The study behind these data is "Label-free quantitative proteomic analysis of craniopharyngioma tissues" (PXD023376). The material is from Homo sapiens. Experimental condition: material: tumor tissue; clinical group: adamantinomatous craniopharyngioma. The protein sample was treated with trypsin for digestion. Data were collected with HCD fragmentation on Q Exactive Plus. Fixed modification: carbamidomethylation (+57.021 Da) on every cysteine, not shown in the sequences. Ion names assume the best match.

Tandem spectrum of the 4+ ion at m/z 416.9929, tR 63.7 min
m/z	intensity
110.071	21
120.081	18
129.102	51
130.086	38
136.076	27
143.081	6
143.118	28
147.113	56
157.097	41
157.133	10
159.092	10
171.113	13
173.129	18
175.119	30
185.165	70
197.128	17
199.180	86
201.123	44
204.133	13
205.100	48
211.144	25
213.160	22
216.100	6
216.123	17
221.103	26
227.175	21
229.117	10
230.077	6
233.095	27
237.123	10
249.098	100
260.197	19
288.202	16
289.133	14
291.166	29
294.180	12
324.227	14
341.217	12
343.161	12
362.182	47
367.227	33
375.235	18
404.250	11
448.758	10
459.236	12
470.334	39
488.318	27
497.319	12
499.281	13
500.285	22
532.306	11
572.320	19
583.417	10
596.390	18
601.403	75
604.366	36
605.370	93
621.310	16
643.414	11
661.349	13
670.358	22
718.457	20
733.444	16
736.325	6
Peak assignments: y1+ +K at 147.11, y3+ +PP at 341.22, y3++ at 171.11, y4+ +R at 497.32, y5+ +V at 596.39, y6+ +H at 733.44, y6++ at 367.23, y7++ +Y at 448.76, y8++ +T at 499.28, y11++ +NDL at 670.36, b2+ +LV at 213.16, y1-H2O+ at 129.10, y1-NH3+ at 130.09, y11-H2O++ at 661.35, a2+ at 185.17, int. IND at 343.16, imm(H) at 110.07, imm(Y) at 136.08
ID: LVINDLTYHVRPPK - near certain, 99%
Formula: C77H125N21O20; Monoisotopic mass: 1663.9410 Da; Share of listed intensity explained: 28%; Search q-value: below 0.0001; Protein: Calcium uniporter protein, mitochondrial (MCU, Q8NE86); Organism: Homo sapiens; Neutral mass: 1663.942 Da; Order not fixed by the main ion series: L1-V2, N4-L6